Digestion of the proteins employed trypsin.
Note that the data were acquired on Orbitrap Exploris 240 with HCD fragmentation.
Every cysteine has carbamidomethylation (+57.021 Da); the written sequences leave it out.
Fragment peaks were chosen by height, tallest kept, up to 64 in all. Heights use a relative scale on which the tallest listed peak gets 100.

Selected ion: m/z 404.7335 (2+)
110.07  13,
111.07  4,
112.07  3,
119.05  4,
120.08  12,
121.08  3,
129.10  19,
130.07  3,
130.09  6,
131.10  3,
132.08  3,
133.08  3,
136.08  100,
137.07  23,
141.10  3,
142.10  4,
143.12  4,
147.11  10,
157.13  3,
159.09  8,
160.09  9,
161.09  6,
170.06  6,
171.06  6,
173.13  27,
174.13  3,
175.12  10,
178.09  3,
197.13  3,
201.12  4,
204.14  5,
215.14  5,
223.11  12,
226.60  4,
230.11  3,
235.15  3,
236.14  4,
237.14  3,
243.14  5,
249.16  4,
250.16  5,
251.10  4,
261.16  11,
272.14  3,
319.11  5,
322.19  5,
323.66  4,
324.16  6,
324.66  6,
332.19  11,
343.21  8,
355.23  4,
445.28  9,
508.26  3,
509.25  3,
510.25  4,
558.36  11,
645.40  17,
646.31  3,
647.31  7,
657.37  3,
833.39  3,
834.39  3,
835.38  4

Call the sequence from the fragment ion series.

The precursor at m/z 404.7335 with charge 2+ has a neutral mass of 807.452 Da.

y fragments, read from the C-terminus, starting with one water and one proton (19.018):
y1 147.11: +128.09 = K
y2 204.14: +57.03 = G
y3 261.16: +57.02 = G
y4 332.19: +71.03 = A
y5 445.28: +113.09 = L/I
y6 558.36: +113.08 = L/I
y7 645.40: +87.04 = S
How far from the last y ion to MH+? 163.06 = Y

YSLLAGGK is the matched peptide, and its calculated mass is 807.449 Da. The steps do not tell L from I, so the letters chosen there are not shown by the ladders.

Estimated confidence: confident, 99%
Fragment matches: y1-H2O 129.10; y1-NH3 130.09; imm Y 136.08; y1 147.11; y2 204.14; a2 223.11; b2 251.10; y3 261.16; y4 332.19; int(LLAG) 355.23; y5 445.28; y6 558.36; y7 645.40